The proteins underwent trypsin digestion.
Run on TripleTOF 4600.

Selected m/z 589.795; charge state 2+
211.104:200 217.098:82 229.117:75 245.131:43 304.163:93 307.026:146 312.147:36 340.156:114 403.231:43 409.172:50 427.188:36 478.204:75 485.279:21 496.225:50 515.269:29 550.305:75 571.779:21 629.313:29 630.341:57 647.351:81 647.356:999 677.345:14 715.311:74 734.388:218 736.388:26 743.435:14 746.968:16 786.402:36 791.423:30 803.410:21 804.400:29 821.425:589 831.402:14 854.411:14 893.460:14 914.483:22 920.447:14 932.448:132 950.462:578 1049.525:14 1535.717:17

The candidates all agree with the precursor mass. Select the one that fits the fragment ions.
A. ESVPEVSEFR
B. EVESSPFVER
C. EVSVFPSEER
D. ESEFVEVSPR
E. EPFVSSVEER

Option B. Compare the matched b and y ions: 1 for A, 9 for B, 4 for C, 1 for D and 2 for E.

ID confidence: very high, 99%
Peak assignments: 211.104 (b2-18) | 229.117 (b2) | 245.131 (PF internal) | 304.163 (y2) | 340.156 (b3-18) | 403.231 (y3) | 427.188 (b4-18) | 550.305 (y4) | 647.351 (y5) | 734.388 (y6) | 803.410 (y7-18) | 804.400 (y7-17) | 821.425 (y7) | 932.448 (y8-18) | 950.462 (y8) | 1049.525 (y9)